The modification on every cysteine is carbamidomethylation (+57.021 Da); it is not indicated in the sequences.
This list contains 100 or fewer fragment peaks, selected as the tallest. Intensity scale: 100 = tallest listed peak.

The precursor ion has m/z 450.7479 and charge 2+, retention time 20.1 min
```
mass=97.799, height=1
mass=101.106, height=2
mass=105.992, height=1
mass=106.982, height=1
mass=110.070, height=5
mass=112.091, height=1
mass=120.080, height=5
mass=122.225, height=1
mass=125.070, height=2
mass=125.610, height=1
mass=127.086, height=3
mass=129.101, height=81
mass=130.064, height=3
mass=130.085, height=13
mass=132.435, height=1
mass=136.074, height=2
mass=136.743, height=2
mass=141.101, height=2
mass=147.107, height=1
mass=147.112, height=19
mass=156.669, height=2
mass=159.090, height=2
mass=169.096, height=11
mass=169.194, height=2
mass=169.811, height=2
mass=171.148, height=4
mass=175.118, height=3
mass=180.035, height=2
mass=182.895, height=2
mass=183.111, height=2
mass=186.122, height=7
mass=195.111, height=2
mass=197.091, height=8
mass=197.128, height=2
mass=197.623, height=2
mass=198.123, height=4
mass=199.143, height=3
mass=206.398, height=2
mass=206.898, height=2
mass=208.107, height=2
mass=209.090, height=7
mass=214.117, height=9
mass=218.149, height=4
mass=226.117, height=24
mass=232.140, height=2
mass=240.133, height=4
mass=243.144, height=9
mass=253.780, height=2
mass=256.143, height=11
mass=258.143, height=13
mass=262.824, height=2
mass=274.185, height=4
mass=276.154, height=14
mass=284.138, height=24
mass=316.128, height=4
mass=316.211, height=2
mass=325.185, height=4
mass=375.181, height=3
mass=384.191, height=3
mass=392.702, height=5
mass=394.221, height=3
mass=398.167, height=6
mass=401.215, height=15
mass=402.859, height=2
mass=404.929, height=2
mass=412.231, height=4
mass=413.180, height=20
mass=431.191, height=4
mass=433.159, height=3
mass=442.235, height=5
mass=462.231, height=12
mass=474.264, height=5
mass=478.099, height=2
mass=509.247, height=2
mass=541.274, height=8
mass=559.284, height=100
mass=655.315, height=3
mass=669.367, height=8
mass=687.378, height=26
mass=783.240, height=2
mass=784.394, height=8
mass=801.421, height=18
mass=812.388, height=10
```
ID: VNKPWEK
Chance of being right: 99%
Competing matches: none close
Modifications: none
Monoisotopic mass: 899.4865 Da
Precursor mass error: -5.8 ppm
Explained intensity: 71%
Protein's organism: Flavobacterium johnsoniae
Observed mass: 899.481 Da
Stretches of unproven order: none
Interpreted peaks: [(101.106, "immonium K"), (129.101, "y1-H2O"), (130.085, "y1-NH3"), (147.112, "y1"), (159.090, "immonium W"), (186.122, "a2"), (197.091, "b2-NH3"), (214.117, "b2"), (243.144, "int(NK)"), (256.143, "int(PW-CO)"), (258.143, "y2-H2O"), (276.154, "y2"), (284.138, "int(PW)"), (316.128, "int(WE)"), (325.185, "b3-NH3"), (392.702, "y6-NH3^2"), (401.215, "y6^2"), (412.231, "int(KPW)"), (413.180, "int(PWE)"), (442.235, "parent-NH3^2"), (462.231, "y3"), (541.274, "y4-H2O"), (559.284, "y4"), (669.367, "y5-H2O"), (687.378, "y5"), (784.394, "y6-NH3"), (801.421, "y6")]

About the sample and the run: Sample origin: Flavobacterium johnsoniae UW101. Sample conditions: strain: UW101; material: soluble fraction; extract: SDS-PAGE gel bands, trypsin digest. Peptides were produced with trypsin as the protease. MS used: Orbitrap Fusion Lumos.